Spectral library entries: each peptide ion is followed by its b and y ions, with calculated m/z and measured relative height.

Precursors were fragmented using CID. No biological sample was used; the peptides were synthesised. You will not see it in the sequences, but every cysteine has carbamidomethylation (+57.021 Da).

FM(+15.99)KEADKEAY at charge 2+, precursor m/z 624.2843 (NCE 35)
[182.081, 4.0] "y1"
[253.118, 6.0] "y2"
[295.111, 14.0] "b2"
[423.206, 4.0] "b3"
[433.707, 4.0] "b7^2"
[477.232, 12.0] "y8^2"
[498.229, 20.0] "b8^2"
[510.256, 24.0] "y4"
[533.747, 100.0] "b9^2"
[550.750, 10.0] "y9^2"
[552.249, 8.0] "b4"
[696.320, 12.0] "y6"
[738.313, 16.0] "b6"
[825.362, 16.0] "y7"
[866.408, 8.0] "b7"
[953.457, 34.0] "y8"
[995.450, 6.0] "b8"
[1066.487, 6.0] "b9"

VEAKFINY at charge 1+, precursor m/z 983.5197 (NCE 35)
[296.124, 1.0] "y2"
[300.155, 3.0] "b3"
[428.250, 14.0] "b4"
[556.277, 4.0] "y4"
[575.319, 45.0] "b5"
[684.372, 15.0] "y5"
[688.403, 100.0] "b6"
[755.409, 54.0] "y6"
[802.446, 47.0] "b7"
[884.451, 2.0] "y7"

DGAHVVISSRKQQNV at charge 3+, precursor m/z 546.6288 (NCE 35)
[173.056, 2.8] "b2"
[232.129, 5.6] "y2"
[244.093, 5.6] "b3"
[346.690, 2.8] "b7^2"
[381.152, 27.8] "b4"
[390.206, 5.6] "b8^2"
[430.241, 2.8] "y7^2"
[433.722, 2.8] "b9^2"
[473.757, 13.9] "y8^2"
[480.220, 33.3] "b5"
[488.246, 16.7] "y4"
[511.773, 19.4] "b10^2"
[530.299, 33.3] "y9^2"
[575.820, 13.9] "b11^2"
[579.289, 100.0] "b6"
[616.341, 2.8] "y5"
[629.367, 91.7] "y11^2"
[639.849, 13.9] "b12^2"
[692.373, 13.9] "b7"
[697.897, 91.7] "y12^2"
[703.879, 36.1] "b13^2"
[733.415, 11.1] "y13^2"
[760.900, 8.3] "b14^2"
[761.926, 19.4] "y14^2"
[779.405, 2.8] "b8"
[946.506, 5.6] "y8"

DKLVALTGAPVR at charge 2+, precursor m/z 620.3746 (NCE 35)
[244.129, 11.0] "b2"
[300.677, 1.0] "y6^2"
[357.213, 20.0] "b3"
[371.240, 19.0] "y3"
[442.277, 14.0] "y4"
[456.282, 35.0] "b4"
[483.785, 4.0] "b10^2"
[498.814, 5.0] "y10^2"
[499.299, 47.0] "y5"
[527.319, 29.0] "b5"
[533.319, 4.0] "b11^2"
[562.861, 36.0] "y11^2"
[600.346, 61.0] "y6"
[640.403, 31.0] "b6"
[713.430, 45.0] "y7"
[741.451, 30.0] "b7"
[784.468, 100.0] "y8"
[798.472, 9.0] "b8"
[869.509, 19.0] "b9"
[883.536, 70.0] "y9"
[996.620, 40.0] "y10"
[1065.630, 4.0] "b11"

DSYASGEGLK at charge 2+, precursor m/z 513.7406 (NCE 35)
[203.066, 15.0] "b2"
[260.197, 2.0] "y2"
[317.218, 9.0] "y3"
[366.130, 26.0] "b3"
[412.711, 54.0] "y8^2"
[437.167, 40.0] "b4"
[446.261, 6.0] "y4"
[456.227, 10.0] "y9^2"
[503.282, 50.0] "y5"
[524.199, 9.0] "b5"
[581.220, 3.0] "b6"
[590.314, 91.0] "y6"
[661.352, 100.0] "y7"
[710.263, 5.0] "b7"
[767.284, 1.0] "b8"
[824.415, 47.0] "y8"
[880.368, 10.0] "b9"

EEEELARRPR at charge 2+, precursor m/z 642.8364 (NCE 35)
[259.092, 3.1] "b2"
[272.172, 28.1] "y2"
[328.209, 3.1] "y5^2"
[384.751, 46.9] "y6^2"
[428.273, 9.4] "y3"
[429.204, 3.1] "b7^2"
[449.272, 34.4] "y7^2"
[507.254, 18.8] "b8^2"
[513.794, 100.0] "y8^2"
[555.781, 87.5] "b9^2"
[578.315, 90.6] "y9^2"
[584.374, 6.2] "y4"
[630.262, 9.4] "b5"
[857.400, 18.8] "b7"
[1013.501, 18.8] "b8"
[1110.554, 9.4] "b9"

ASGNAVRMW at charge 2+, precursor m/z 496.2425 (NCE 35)
[159.076, 11.0] "b2"
[205.097, 49.0] "y1"
[216.098, 2.0] "b3"
[296.157, 8.0] "y4^2"
[328.677, 3.0] "b7^2"
[330.141, 19.0] "b4"
[336.138, 33.0] "y2"
[388.697, 3.0] "y6^2"
[394.198, 9.0] "b8^2"
[401.178, 35.0] "b5"
[417.208, 25.0] "y7^2"
[460.724, 26.0] "y8^2"
[492.239, 25.0] "y3"
[591.307, 100.0] "y4"
[656.347, 38.0] "b7"
[662.344, 30.0] "y5"
[776.387, 10.0] "y6"
[787.388, 71.0] "b8"
[833.409, 29.0] "y7"
[920.441, 2.0] "y8"

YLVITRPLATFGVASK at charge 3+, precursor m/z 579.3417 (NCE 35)
[277.155, 13.0] "b2"
[373.732, 1.0] "b6^2"
[376.223, 6.0] "b3"
[461.272, 2.0] "y5"
[489.307, 2.0] "b4"
[573.835, 1.0] "y11^2"
[624.359, 10.0] "y12^2"
[680.901, 40.0] "y13^2"
[730.435, 100.0] "y14^2"
[786.977, 3.0] "y15^2"
[990.562, 1.0] "y10"

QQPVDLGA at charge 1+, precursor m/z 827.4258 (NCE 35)
[375.187, 2.0] "y4"
[453.246, 3.0] "b4"
[568.273, 6.0] "b5"
[571.309, 100.0] "y6"
[681.357, 41.0] "b6"
[738.378, 14.0] "b7"